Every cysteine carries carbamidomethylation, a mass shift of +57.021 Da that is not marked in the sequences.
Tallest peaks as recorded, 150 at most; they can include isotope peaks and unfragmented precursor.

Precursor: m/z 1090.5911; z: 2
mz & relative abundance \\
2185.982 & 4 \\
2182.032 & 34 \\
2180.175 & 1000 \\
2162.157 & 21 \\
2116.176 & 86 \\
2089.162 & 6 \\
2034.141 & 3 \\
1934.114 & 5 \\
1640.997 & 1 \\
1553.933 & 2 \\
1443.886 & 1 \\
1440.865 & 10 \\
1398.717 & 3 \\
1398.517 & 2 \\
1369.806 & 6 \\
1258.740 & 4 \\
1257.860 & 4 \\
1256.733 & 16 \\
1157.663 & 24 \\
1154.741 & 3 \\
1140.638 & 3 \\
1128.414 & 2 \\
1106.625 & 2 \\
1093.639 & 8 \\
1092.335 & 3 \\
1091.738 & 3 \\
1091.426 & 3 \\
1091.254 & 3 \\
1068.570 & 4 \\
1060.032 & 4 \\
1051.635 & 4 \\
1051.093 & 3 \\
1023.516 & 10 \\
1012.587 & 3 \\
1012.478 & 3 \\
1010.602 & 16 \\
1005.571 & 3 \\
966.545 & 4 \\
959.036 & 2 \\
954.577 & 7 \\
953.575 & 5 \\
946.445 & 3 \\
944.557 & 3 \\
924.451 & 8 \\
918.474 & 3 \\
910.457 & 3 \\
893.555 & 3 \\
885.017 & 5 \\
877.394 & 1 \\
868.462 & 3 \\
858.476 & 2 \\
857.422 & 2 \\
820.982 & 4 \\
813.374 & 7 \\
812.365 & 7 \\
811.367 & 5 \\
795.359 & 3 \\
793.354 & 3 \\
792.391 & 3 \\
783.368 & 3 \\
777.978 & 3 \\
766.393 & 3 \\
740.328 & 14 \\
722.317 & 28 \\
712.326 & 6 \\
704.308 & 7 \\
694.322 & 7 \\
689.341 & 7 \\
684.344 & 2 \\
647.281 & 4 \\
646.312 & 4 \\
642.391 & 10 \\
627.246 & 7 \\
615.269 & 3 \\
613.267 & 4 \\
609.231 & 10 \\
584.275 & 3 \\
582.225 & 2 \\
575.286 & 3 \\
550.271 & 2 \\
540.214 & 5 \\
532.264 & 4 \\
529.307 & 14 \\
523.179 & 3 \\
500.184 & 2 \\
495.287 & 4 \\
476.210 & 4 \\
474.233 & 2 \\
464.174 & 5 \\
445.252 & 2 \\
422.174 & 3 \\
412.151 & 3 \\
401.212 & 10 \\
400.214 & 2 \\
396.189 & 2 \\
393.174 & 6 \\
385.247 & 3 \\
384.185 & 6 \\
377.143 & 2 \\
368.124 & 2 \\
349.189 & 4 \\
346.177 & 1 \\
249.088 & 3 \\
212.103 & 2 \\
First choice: M(ox)TYQSIAIVFGPTLLKPER, probability 0.90
Modified residues: oxidation on M1 | Chemical formula: C100H162N24O28S | Calculated monoisotopic mass: 2179.1711 Da | Error: -1.6 ppm | Matched intensity: 77% | Backbone bonds with an ion: 13 of 18 | Protein: Rho GTPase-activating protein 12 (Arhgap12, Q8C0D4) | Observed mass: 2179.168 Da | Stretches of unproven order: M1-T2, P12-L14, P17-R19
Explained peaks:
2180.175,prec
722.317,b6-H2O
1157.663,y10
1256.733,y11
1010.602,y9
529.307,y4
740.328,b6
1023.516,b9
609.231,b5-H2O
642.391,y5
401.212,y3
1440.865,y13
924.451,b8
627.246,b5
1369.806,y12
712.326,a6
384.185,y3-NH3
953.575,y8
540.214,b4
811.367,b7
885.017,y16++
966.545,y17++
476.210,b4-CH4SO
820.982,y15++
249.088,b2
793.354,b7-H2O
783.368,a7
1140.638,y10-NH3
412.151,b3
523.179,b4-NH3
1553.933,y14

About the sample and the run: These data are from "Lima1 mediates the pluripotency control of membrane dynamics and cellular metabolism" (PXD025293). Derived from Mus musculus. Experimental condition: treatment: proximity-dependent biotinylation of Lima1 interactors; extract: anti-biotin antibody enrichment of biotinylated peptides. Digestion was done with trypsin. The instrument in this experiment was timsTOF Pro. Fragment peaks have been charge-reduced to 1+ wherever their charge could be determined.